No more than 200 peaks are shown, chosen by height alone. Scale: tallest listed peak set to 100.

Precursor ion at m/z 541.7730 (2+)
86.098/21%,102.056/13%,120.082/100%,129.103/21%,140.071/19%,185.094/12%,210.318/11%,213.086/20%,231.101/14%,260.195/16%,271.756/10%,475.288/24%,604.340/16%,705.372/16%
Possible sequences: {"ETFTETNLK": 0.99}
Elemental formula: C47H75N11O18; Calculated monoisotopic mass: 1081.5292 Da; Precursor mass error: +2.1 ppm; Share of listed intensity explained: 83%; Bonds covered: 5 of 8; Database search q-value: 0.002
Peak assignments: 86.098: imm L/I, 102.056: a1, 120.082: imm F, 129.103: y1-H2O, 213.086: b2-H2O, 231.101: b2, 260.195: y2, 475.288: y4, 604.340: y5, 705.372: y6

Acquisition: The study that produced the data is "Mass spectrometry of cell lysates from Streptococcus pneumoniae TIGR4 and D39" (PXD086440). Species listed for the study: Streptococcus pneumoniae TIGR4 and Streptococcus pneumoniae D39. Cleavage enzyme: trypsin. Data were collected on Q Exactive HF.